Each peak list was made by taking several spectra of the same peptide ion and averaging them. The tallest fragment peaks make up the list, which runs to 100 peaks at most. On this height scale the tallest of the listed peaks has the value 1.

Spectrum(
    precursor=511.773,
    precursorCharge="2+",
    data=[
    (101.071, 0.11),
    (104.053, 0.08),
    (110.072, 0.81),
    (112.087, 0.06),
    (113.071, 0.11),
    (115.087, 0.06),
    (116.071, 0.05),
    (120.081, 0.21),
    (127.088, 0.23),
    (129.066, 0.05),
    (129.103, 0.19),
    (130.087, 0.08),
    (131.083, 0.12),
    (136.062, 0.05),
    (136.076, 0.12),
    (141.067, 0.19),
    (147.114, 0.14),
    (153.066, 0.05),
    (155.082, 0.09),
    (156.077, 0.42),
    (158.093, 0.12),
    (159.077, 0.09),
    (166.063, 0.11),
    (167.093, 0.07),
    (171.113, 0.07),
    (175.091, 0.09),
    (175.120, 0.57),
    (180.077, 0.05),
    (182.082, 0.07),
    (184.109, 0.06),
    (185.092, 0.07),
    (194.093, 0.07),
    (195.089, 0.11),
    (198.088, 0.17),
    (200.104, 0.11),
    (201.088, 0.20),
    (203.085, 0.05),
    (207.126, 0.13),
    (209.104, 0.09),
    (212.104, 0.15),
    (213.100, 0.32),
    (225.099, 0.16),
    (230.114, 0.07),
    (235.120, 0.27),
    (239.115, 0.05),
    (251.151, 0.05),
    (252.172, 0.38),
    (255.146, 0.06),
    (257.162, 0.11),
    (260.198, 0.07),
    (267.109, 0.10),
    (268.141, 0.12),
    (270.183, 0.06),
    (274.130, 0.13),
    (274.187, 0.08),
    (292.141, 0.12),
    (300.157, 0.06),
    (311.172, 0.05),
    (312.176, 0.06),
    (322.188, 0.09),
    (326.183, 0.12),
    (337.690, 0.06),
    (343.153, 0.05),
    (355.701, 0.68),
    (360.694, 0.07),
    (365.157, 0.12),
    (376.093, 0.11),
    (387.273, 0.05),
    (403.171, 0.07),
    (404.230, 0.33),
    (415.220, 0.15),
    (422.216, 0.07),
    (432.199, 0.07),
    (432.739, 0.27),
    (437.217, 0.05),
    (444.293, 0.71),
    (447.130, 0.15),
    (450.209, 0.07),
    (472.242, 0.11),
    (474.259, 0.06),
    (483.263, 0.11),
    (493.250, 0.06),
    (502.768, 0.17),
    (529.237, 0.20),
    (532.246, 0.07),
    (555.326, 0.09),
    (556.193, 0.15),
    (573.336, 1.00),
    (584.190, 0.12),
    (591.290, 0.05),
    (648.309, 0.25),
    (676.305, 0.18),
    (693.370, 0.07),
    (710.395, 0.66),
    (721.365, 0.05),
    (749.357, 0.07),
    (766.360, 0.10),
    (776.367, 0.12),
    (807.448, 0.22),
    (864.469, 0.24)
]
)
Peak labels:
110.072  imm(H)
112.087  imm(R-NH3)
127.088  int. GP-CO
131.083  a_2
141.067  b_2-H2O
155.082  int. GP
158.093  y_1-NH3
159.077  b_2
171.113  int. GL
175.120  y_1
198.088  b_3-H2O
207.126  int. PH-CO
235.120  int. PH
239.115  int. HE-CO
257.162  y_2-NH3
267.109  int. HE
270.183  int. GLV
274.187  y_2
292.141  int. GPH
300.157  int. EGL
355.701  y_6 2+
387.273  y_3
404.230  y_7 2+
422.216  a_5
432.199  b_5-H2O
432.739  y_8 2+
437.217  int. HEGL
444.293  y_4
450.209  b_5
474.259  y_9-H2O 2+
483.263  y_9 2+
502.768  precursor-H2O 2+
555.326  y_5-H2O
573.336  y_5
693.370  y_6-NH3
710.395  y_6
721.365  a_8
749.357  b_8
807.448  y_7
864.469  y_8
Candidates, best first:
1) GTGPHEGLVR (very strong, 99%)
PTMs: none
Formula: C43H71N15O14
Calculated mass: 1021.5305 Da
Organism: Escherichia coli
Stretches of unproven order: none

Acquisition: Organism: Escherichia coli. Peptide fragmentation: HCD.